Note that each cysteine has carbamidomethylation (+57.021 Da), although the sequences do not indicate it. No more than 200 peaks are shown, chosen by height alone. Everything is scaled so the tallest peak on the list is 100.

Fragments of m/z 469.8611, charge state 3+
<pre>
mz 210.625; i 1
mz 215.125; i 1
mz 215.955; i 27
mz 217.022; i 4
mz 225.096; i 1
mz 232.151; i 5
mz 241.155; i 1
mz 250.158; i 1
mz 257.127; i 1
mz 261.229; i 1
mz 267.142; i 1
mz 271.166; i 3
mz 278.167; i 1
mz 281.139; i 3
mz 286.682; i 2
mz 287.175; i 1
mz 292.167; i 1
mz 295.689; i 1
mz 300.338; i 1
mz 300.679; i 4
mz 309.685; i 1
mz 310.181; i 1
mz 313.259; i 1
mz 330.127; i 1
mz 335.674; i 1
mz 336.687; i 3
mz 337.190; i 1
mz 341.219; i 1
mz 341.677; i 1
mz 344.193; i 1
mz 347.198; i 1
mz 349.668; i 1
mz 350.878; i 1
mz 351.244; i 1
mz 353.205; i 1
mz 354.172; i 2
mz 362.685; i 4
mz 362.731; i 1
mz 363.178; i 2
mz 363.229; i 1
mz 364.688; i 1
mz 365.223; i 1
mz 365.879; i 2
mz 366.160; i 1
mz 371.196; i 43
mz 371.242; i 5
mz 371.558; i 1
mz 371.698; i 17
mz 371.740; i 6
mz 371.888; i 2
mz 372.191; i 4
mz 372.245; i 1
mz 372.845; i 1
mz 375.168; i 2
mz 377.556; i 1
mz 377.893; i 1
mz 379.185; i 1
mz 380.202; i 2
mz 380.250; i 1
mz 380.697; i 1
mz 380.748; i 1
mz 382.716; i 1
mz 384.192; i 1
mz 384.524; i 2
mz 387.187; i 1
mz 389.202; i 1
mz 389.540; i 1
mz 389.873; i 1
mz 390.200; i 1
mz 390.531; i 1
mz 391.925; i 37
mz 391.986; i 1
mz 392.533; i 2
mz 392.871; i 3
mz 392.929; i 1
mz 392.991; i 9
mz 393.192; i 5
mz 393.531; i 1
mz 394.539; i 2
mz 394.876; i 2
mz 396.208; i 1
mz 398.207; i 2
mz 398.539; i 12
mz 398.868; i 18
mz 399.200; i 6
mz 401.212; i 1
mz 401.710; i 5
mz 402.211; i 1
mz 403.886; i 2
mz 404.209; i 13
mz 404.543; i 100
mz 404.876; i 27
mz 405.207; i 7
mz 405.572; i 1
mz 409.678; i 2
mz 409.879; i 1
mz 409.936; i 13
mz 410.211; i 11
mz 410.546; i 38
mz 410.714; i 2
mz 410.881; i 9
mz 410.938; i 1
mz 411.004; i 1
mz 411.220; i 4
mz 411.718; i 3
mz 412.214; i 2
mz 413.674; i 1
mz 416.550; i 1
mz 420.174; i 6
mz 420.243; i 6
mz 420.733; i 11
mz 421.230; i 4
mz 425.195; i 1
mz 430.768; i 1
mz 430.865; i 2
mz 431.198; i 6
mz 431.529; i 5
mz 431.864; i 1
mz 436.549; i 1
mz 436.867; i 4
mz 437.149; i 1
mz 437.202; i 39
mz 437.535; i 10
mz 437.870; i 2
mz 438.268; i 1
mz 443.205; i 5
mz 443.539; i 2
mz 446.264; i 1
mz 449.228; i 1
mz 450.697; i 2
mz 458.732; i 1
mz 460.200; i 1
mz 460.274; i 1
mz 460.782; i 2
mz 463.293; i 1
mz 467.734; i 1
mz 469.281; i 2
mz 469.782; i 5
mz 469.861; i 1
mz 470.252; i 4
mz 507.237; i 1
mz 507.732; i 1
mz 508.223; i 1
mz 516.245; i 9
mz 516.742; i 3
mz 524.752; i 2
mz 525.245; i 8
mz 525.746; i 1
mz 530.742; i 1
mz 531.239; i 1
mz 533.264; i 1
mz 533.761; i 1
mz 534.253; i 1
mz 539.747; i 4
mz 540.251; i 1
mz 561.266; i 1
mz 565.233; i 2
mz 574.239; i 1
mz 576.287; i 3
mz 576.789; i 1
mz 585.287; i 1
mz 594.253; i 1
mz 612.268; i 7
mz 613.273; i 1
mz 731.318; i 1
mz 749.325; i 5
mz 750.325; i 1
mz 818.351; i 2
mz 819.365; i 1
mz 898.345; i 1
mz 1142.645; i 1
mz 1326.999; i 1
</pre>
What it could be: {"R[Label:13C(6)]S[Phospho]R[Label:13C(6)]S[Phospho]HSDNDR[Label:13C(6)]": "very strong, 98%"}
Modifications: a heavy SILAC label on R1, phosphorylation on S2, a heavy SILAC label on R3, phosphorylation on S4 and a heavy SILAC label on R10 | Mass error: +1.9 ppm | Backbone bonds with an ion: 5 of 9 | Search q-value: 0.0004 | Source protein: Serine/arginine-rich splicing factor 10 (SRSF10, O75494) | Protein positions: 155-164 | Order not shown by the fragments: R1-S2, R3-S4, N8-R10
Fragment assignments: 437.202: p-H3PO4+++ | 410.211: y3+ | 437.535: p-H3PO4+++ isotope | 525.245: y4+ | 612.268: y5+ | 232.151: b2-H3PO4+ | 749.325: y6+ | 393.192: b6-H3PO4++ | 281.139: b4-H3PO4++ | 818.351: y7-H3PO4+ | 437.870: p-H3PO4+++ 2nd isotope | 450.697: b7-H3PO4++ | 375.168: y6++ | 409.678: y7-H3PO4++ | 565.233: b9-H3PO4++ | 574.239: y9-H3PO4++ | 469.861: p+++ | 594.253: y5-H2O+ | 330.127: b2+ | 561.266: b4-H3PO4+ | 750.325: y6+ isotope | 349.668: b5-H3PO4++ | 613.273: y5+ isotope | 366.160: y6-H2O++ | 731.318: y6-H2O+

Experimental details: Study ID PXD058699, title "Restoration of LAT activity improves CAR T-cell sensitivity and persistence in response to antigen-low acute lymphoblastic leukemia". The analysed material came from Homo sapiens. Experimental condition: strain: Jurkat (CD22BBz CAR clone) co-incubated with NALM6; material: cells; time: 15 min co-incubation; extract: phosphopeptides (TiO2 and Fe-NTA enrichment); fraction: high pH fraction 11. Protein digestion was performed with trypsin. The instrument in this experiment was Q Exactive HF-X; ions were fragmented by HCD.